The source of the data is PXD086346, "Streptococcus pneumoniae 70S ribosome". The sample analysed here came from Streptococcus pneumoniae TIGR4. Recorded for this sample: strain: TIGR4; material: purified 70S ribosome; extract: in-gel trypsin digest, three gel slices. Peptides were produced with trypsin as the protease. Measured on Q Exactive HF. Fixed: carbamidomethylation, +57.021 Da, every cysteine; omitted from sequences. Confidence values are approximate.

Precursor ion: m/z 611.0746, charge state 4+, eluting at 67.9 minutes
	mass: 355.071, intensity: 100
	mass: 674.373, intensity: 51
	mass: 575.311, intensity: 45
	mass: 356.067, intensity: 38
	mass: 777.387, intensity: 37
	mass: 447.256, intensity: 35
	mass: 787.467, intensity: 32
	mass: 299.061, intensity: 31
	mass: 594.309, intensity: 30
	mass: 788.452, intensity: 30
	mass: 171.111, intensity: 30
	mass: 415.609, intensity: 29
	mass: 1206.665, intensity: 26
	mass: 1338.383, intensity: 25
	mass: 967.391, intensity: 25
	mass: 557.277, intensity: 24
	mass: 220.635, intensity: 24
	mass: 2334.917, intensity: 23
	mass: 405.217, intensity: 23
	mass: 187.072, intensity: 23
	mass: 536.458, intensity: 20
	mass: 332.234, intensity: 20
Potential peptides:
1. VATGEAGGITQHIGAYQIVENGKK | 90%
Mods: none
Formula: C106H173N31O35
Monoisotopic mass: 2440.2710 Da
Precursor mass error: -0.7 ppm
Matched intensity: 28%
Cleavages seen: 6 of 23
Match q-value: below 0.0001
Protein: Translation initiation factor IF-2 (infB, Q97S57)
Residues: 487-510
Order not fixed by the main ion series: V1-A2, T3-I13, G14-Q17, E20-N21, G22-K24
Peak assignments: b(2) 171.11, y(3) 332.23, y(5) 575.31, y(6) 674.37, y(7) 787.47, y(11) 1206.67